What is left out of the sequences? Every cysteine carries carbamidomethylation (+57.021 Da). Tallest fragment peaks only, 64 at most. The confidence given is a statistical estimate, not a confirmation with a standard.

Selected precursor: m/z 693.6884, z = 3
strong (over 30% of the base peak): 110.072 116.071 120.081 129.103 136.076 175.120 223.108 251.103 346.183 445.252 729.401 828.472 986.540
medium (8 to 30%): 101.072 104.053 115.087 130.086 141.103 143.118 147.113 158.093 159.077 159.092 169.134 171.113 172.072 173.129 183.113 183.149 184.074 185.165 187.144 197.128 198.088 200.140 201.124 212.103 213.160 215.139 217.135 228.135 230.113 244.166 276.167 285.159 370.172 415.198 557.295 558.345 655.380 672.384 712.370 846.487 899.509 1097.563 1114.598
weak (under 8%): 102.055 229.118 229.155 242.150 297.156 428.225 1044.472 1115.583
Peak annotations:
mz,ion
175.120,y1 +R
346.183,y3 +GN
445.252,y4 +V
672.384,y6 +NI
729.401,y7 +G
828.472,y8 +V
899.509,y9 +A
986.540,y10 +S
1114.598,y11 +Q
251.103,b2 +SY
158.093,y1-NH3
428.225,y4-NH3
712.370,y7-NH3
1097.563,y11-NH3
223.108,a2
143.118,internal AV-CO
159.077,internal SA
171.113,internal AV
172.072,internal GN
185.165,internal IV-CO
200.140,internal VQ-CO
201.124,internal ID-CO
212.103,internal ATG-H2O
213.160,internal IV
228.135,internal VQ
229.118,internal ID
230.113,internal ATG
285.159,internal GNI
101.072,immonium Q
136.076,immonium Y
Matches:
  SYIDSATGAVQSAVGNIVGNR (99%)
Monoisotopic mass: 2078.0392 Da
Precursor error: +2.0 ppm
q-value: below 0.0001
Protein: CsbD-like domain-containing protein (NCU04635, Q1K6H8)
Taxon: Neurospora crassa
Observed mass: 2078.043 Da
Order not fixed by the main ion series: S1-Y2, I3-V10, N16-I17, G19-N20

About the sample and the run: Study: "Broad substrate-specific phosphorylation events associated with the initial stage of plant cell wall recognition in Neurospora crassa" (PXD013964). Sample: Neurospora crassa. Conditions of this sample: strain: FGSC 2489; genotype: wild type; medium: Vogel's salts, pre-grown on 2% sucrose; treatment: D-galacturonic acid + L-rhamnose; dose: 1 mM each; time: 2 minute. enzyme=trypsin. The mass spectrometer was Q Exactive.